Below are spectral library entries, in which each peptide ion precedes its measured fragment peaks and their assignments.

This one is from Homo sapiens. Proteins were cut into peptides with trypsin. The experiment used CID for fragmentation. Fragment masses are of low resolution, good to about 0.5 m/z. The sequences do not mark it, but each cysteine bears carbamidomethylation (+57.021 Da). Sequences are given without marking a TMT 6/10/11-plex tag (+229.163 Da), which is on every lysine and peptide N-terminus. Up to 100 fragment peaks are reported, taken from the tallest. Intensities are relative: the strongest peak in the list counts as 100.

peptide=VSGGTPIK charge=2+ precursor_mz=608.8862
186.11	1	?
188.07	2	?
229.14	1	?
230.10	35	?
230.97	3	?
248.15	1	?
273.21	1	?
290.11	3	?
301.22	19	a1
302.12	2	?
329.22	29	b1
330.22	2	?
358.19	1	?
359.23	2	?
376.27	39	y1
377.19	4	y1 M+1
388.21	2	?
402.17	2	?
416.22	16	b2
417.23	1	b2 M+1
473.25	8	b3
474.30	1	b3 M+1
488.30	1	?
489.27	4	y2
490.24	2	?
491.27	2	?
495.17	1	?
499.18	2	?
502.23	2	?
505.23	3	?
516.19	3	?
517.31	3	?
530.44	15	b4
548.10	1	?
552.40	1	?
559.10	3	?
560.14	6	?
564.12	1	?
564.95	1	?
569.19	1	?
570.41	1	?
575.71	2	?
576.69	9	?
577.75	2	?
582.18	1	?
585.09	4	?
585.81	5	?
586.62	100	y3
588.28	2	?
591.14	6	?
592.20	3	?
593.86	3	?
597.03	2	?
599.92	51	prec-H2O++
603.21	9	?
613.19	2	b5-H2O
631.23	32	b5
631.85	3	?
632.49	4	?
643.32	1	?
666.36	1	?
684.25	2	?
687.34	7	y4
688.46	1	y4 M+1
695.21	1	?
700.30	4	?
701.33	5	?
710.22	1	?
726.28	1	?
728.37	2	?
744.34	7	y5
745.28	2	y5 M+1
764.21	1	?
783.30	1	?
801.33	18	y6
802.46	2	y6 M+1
813.40	6	?
814.38	1	?
815.40	2	?
841.60	23	b7
844.33	2	?
858.31	2	?
859.40	5	?
870.38	4	?
888.41	58	y7
889.57	9	y7 M+1
916.33	2	?
969.50	1	?
987.44	13	?
988.56	2	?
1041.46	3	?
1042.51	3	?
1043.52	2	?
1044.42	2	?
1058.46	16	?
1059.50	31	?
1060.51	24	?
1061.52	19	?
1062.55	16	?
1063.79	2	?
Confidence: almost certain, 99%

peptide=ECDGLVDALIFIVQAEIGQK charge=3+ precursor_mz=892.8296
376.22	41	y1
377.19	9	y1 M+1
486.22	9	y2-H2O
487.24	10	y2-NH3
489.25	6	?
504.31	28	y2
505.47	12	y2 M+1
541.24	5	?
543.14	4	?
544.24	9	y3-NH3
545.15	7	?
561.25	74	y3
562.27	22	y3 M+1
563.09	5	?
601.54	16	?
602.38	8	?
604.43	9	?
658.44	34	b10++
672.42	5	?
674.29	25	y4
675.48	19	?
688.29	8	?
694.20	5	?
695.34	5	?
717.29	7	?
719.43	6	?
726.21	5	?
728.09	4	?
729.13	5	?
732.11	40	b11++
754.11	5	?
768.31	10	?
773.53	6	?
776.30	4	a5
778.34	8	?
779.80	6	?
785.08	9	?
786.30	5	?
788.66	54	b12++
801.22	6	?
802.08	12	?
803.30	34	y5
804.39	16	?
810.56	10	?
814.36	5	?
828.83	4	?
838.33	56	b13++
840.56	6	?
841.97	5	?
847.20	6	?
848.82	6	?
856.26	5	?
857.64	20	?
859.40	6	?
863.11	8	?
866.22	4	?
867.81	7	?
869.09	4	?
870.03	8	?
871.19	5	?
873.30	6	?
874.38	19	y6
875.52	48	?
878.09	9	?
879.57	15	?
881.12	13	?
883.94	13	?
902.44	5	?
904.14	5	?
937.87	100	b15++
955.42	6	?
974.94	8	?
986.27	6	?
987.29	5	?
1000.63	6	?
1002.52	56	y7
1009.40	4	?
1038.67	5	?
1059.12	48	?
1065.40	5	?
1087.44	16	b18++
1090.16	5	?
1101.46	5	?
1102.45	7	?
1142.60	5	?
1181.49	6	?
1202.56	12	b9
1203.53	5	b9 M+1
1315.61	16	b10
1316.59	18	?
1317.56	4	?
1409.74	5	?
1410.69	5	?
1462.74	6	b11
1463.86	10	?
1575.80	9	b12
1576.83	16	?
1577.97	6	?
1674.89	7	b13
1675.94	12	?
Confidence: almost certain, 99%

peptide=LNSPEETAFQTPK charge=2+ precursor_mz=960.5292
343.27	11	b1
376.30	26	y1
457.18	16	b2
471.93	7	?
473.31	100	y2
474.26	12	y2 M+1
516.24	13	a3
527.22	7	b3-NH3
541.50	9	?
544.21	25	b3
545.27	7	b3 M+1
556.37	10	y3-H2O
570.38	13	?
574.29	20	y3
630.18	8	?
631.22	5	?
684.23	7	y4-H2O
685.23	7	y4-NH3
692.28	6	?
702.28	18	y4
744.26	10	?
770.25	17	b5
771.36	5	b5 M+1
814.62	8	?
825.00	6	?
831.24	7	?
832.35	11	y5-NH3
847.24	18	?
849.35	18	y5
860.31	8	?
861.48	7	?
871.34	8	a6
882.34	7	b6-NH3
886.05	6	?
889.27	22	?
890.57	15	?
891.37	28	?
894.12	6	?
898.31	6	?
899.29	29	b6
900.23	8	b6 M+1
901.54	6	?
903.55	7	y6-NH3
907.74	14	?
911.43	8	?
914.31	7	?
915.19	8	?
916.33	15	?
919.62	6	?
920.40	20	y6
921.24	7	y6 M+1
924.33	8	?
925.29	6	?
928.15	17	?
929.21	10	?
930.09	7	?
932.52	40	?
936.53	9	?
938.54	25	?
942.41	89	?
943.33	25	?
944.24	15	?
948.63	8	?
951.48	41	prec-H2O++
952.25	28	?
1000.35	16	b7
1001.23	7	b7 M+1
1021.49	16	y7
1071.51	16	b8
1081.43	14	?
1082.49	16	?
1098.16	6	?
1132.49	7	y8-H2O
1146.42	10	?
1147.30	6	?
1150.51	13	y8
1151.51	5	y8 M+1
1177.51	5	?
1191.61	6	?
1218.49	14	b9
1219.45	12	b9 M+1
1346.70	35	b10
1347.74	9	b10 M+1
1376.68	28	y10
1377.56	18	y10 M+1
1403.67	12	?
1404.60	11	?
1429.74	13	b11-H2O
1430.52	8	?
1447.78	35	b11
1448.73	16	b11 M+1
1463.77	6	y11
1562.94	7	?
1577.85	14	y12
1746.04	6	?
1762.02	8	?
1762.96	20	?
1763.92	17	?
1765.00	13	?
1766.06	6	?
Confidence: almost certain, 99%

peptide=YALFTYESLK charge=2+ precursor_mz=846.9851
365.22	15	a1
376.44	88	y1
393.19	43	b1
436.42	16	a2
464.28	77	b2
473.27	18	?
489.41	26	y2
490.36	16	?
549.45	16	a3
560.31	13	?
572.23	9	?
576.32	67	y3
577.28	91	b3
578.27	23	b3 M+1
592.20	20	?
600.45	11	?
619.23	20	?
633.12	11	?
647.10	11	?
649.31	11	?
657.17	14	?
679.47	13	?
686.28	11	?
687.27	12	?
689.44	12	?
690.38	16	?
696.30	16	?
705.33	40	y4
724.47	77	b4
732.26	13	?
737.87	10	?
738.92	9	?
747.57	14	?
755.83	11	?
763.31	17	?
764.62	18	?
768.53	29	?
775.50	12	?
776.52	15	?
780.31	12	?
781.49	22	?
793.17	10	?
794.38	14	?
803.27	20	?
807.07	26	?
808.45	10	?
811.12	13	?
814.31	12	?
815.23	12	?
816.14	10	?
817.49	14	?
819.50	11	?
820.47	14	?
822.87	12	?
825.48	100	b5
827.60	11	?
828.25	14	?
829.37	71	?
830.79	10	?
832.41	23	?
834.32	27	?
835.48	57	?
838.02	74	prec-H2O++
861.41	18	?
868.41	53	y5
869.54	10	y5 M+1
885.32	37	?
887.50	20	?
890.52	11	?
903.81	12	?
923.02	28	?
932.43	10	?
960.33	20	?
966.10	51	?
969.37	91	y6
970.66	43	?
982.14	39	?
985.32	10	?
988.47	17	b6
989.64	10	b6 M+1
1003.68	11	?
1034.53	23	?
1064.56	10	?
1082.73	11	?
1098.20	11	?
1099.40	13	?
1116.49	83	y7
1117.77	83	b7
1121.43	10	?
1163.17	10	?
1204.98	32	?
1229.87	60	y8
1299.60	16	b9-H2O
1300.95	64	y9
1463.75	20	?
1534.85	25	?
1535.89	47	?
1536.91	44	?
1537.89	30	?
1538.90	23	?
Confidence: almost certain, 99%

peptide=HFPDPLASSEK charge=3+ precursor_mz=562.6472
168.10	2	?
196.10	2	?
211.25	2	?
230.19	2	?
282.22	3	?
287.98	4	?
322.55	2	?
331.33	2	?
340.38	3	?
359.22	3	?
363.82	24	b4++
367.02	5	?
373.74	2	?
375.52	3	?
376.30	42	y1
377.36	10	y1 M+1
408.75	3	?
412.38	21	b5++
433.18	2	?
447.36	3	?
454.92	30	?
462.81	4	?
465.25	24	?
465.97	3	?
468.86	66	b6++
470.20	2	?
471.93	10	y7-H2O++
475.35	2	?
477.27	2	?
480.86	24	y7++
487.25	2	y2-H2O
490.48	9	?
503.51	3	?
504.40	100	b7++
505.38	33	?
506.38	5	?
512.97	2	?
514.24	9	b2
515.33	2	b2 M+1
517.96	6	?
518.98	2	?
521.43	2	?
523.49	2	?
527.22	5	?
529.28	2	?
530.25	3	?
531.21	2	?
532.53	3	?
534.11	11	?
535.48	5	?
538.88	43	?
541.26	2	?
542.06	3	?
542.90	2	?
544.71	8	?
546.29	3	?
547.93	26	b8++
550.79	39	?
553.83	11	?
556.69	6	?
567.82	6	?
573.35	16	?
574.41	3	?
577.51	4	?
582.37	19	b9-H2O++
586.86	3	y9++
591.25	9	b9++
592.26	31	y3
593.39	5	y3 M+1
599.02	2	?
611.30	2	b3
620.28	3	?
632.22	2	?
633.18	3	?
641.50	3	?
643.23	5	?
646.85	24	b10-H2O++
655.94	32	b10++
661.24	5	?
662.27	2	?
679.29	54	y4
680.41	8	y4 M+1
699.79	3	?
714.28	2	?
726.23	28	b4
727.25	5	b4 M+1
732.32	5	?
745.29	4	?
746.27	4	?
747.51	2	?
748.30	2	?
749.47	3	?
750.26	25	y5
751.29	7	y5 M+1
816.53	4	?
863.70	2	?
929.43	14	?
936.38	4	b6
960.43	3	y7
1007.45	3	b7
Confidence: almost certain, 99%

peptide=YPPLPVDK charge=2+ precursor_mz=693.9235
229.40	2	?
230.24	21	?
308.19	3	?
341.15	1	?
344.36	4	y4++
365.26	19	a1
366.33	1	?
375.41	1	?
376.28	33	y1
377.23	4	y1 M+1
392.45	2	?
393.30	52	b1
394.19	5	b1 M+1
400.92	1	?
449.43	1	?
473.25	1	?
488.89	1	?
490.26	4	b2
491.25	5	y2
497.18	2	?
497.86	79	y7++
499.03	2	?
504.03	2	?
529.25	1	?
532.13	1	?
590.31	2	?
592.21	1	?
619.29	12	?
620.35	2	?
637.05	1	?
649.14	2	?
659.01	3	?
661.87	3	?
669.48	2	?
671.60	1	?
672.34	5	a4
673.35	2	?
676.60	4	?
678.95	2	?
682.15	1	?
685.06	6	prec-H2O++
687.32	24	y4
688.39	2	y4 M+1
700.29	5	b4
800.45	4	y5
870.52	4	?
896.30	1	?
897.59	12	y6
976.46	3	y7-H2O
993.66	1	?
994.69	100	y7
1011.66	21	b7
1029.55	1	?
1157.56	3	?
1158.65	1	?
1228.58	2	?
1229.62	5	?
1230.58	3	?
1231.55	3	?
1232.79	3	?
Confidence: almost certain, 99%